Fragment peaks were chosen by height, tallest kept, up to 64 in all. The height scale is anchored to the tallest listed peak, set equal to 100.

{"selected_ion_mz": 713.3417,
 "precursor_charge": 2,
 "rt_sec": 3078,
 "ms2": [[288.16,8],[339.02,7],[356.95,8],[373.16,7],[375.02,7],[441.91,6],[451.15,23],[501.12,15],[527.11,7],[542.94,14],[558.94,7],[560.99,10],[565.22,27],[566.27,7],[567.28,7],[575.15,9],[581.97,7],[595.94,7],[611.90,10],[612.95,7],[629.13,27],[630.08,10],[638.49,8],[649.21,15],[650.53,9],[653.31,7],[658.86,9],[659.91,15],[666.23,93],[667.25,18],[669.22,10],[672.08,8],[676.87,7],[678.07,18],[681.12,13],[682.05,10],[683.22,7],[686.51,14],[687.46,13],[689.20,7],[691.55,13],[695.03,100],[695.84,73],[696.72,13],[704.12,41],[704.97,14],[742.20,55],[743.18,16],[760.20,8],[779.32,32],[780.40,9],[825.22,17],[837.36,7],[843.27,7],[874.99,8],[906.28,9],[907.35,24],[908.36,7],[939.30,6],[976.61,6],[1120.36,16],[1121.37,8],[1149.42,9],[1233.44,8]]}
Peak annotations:
ion	m/z
y_2	288.16
b_3-H2O	373.16
y_3	451.15
b_4-H2O	501.12
y_4	565.22
y_4 iso1	566.27
y_9^2	575.15
b_5-H2O	629.13
y_5-NH3 or y_10^2	649.21
y_5	666.23
y_5 iso1	667.25
prec-H2O^2	704.12
b_6-H2O	742.20
b_6	760.20
y_6	779.32
y_6 iso1	780.40
b_7-H2O	843.27
y_7	907.35
y_7 iso1	908.36
b_9-H2O	1120.36
y_9	1149.42
b_10-H2O	1233.44
Top hit: EM(ox)NQQITNYIR
ID confidence: 99%
Mass error: -2.1 ppm | Share of listed intensity explained: 45% | Bond coverage: 7 of 10 | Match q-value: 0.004 | Protein match: Putative permease PerM (perM, P0AFJ0) | Protein positions: 204-214 | Precursor neutral mass: 1424.669 Da | Order not fixed by the main ion series: E1-M2, N3-Q4, I10-R11

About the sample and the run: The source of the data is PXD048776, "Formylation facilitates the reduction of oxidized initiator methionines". The sample is from Escherichia coli. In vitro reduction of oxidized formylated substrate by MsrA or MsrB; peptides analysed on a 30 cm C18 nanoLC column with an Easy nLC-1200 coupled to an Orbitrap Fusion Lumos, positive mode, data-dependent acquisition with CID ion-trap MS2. Sample details: method: C18 nanoLC, Orbitrap Fusion Lumos, positive mode, DDA CID. Enzymatic digestion was performed using trypsin. How were the ions fragmented? By CID. Low-resolution MS/MS; allow 0.5 m/z on fragment masses.